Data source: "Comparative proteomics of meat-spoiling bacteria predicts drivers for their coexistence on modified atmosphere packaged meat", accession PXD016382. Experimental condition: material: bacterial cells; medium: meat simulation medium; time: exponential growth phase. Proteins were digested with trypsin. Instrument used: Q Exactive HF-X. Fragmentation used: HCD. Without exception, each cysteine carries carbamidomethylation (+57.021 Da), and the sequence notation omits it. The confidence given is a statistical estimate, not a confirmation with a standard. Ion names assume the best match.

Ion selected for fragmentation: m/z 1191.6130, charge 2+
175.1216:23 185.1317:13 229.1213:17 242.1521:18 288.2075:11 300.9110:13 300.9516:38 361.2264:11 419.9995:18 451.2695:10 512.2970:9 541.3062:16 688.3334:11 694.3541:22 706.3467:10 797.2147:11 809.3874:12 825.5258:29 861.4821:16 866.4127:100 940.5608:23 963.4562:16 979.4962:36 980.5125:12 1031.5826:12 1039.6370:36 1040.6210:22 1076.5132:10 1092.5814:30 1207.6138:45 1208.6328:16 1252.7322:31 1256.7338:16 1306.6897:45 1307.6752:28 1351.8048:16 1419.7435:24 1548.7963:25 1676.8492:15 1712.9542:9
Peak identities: none made
Call: unassigned
Observed mass: 2381.211 Da